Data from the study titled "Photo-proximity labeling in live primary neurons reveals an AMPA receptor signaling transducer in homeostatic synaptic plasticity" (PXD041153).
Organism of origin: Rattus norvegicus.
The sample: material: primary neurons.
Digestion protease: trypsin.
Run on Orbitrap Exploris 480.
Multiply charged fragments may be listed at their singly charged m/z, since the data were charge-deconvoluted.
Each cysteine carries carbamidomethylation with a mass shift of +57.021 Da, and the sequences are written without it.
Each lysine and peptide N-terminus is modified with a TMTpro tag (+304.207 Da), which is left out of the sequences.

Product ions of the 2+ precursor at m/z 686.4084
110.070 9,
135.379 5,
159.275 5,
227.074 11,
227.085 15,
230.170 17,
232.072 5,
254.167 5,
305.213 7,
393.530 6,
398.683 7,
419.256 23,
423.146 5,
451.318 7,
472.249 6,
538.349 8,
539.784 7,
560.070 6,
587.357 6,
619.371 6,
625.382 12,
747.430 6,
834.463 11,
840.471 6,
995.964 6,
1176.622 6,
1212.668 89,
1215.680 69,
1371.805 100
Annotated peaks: 451.318 [y1] | 538.349 [y2] | 625.382 [y3] | 840.471 [y5] | 419.256 [b1] | 619.371 [b3] | 747.430 [b4] | 834.463 [b5] | 1371.805 [precursor] | 305.213 [cleaved tag]
First choice: NLSQSSK
Confidence: almost certain, 99%
PTMs: only the fixed ones
Elemental formula: C46[13C]14H104N12[15N]4O19
Cleavages seen: 6 of 6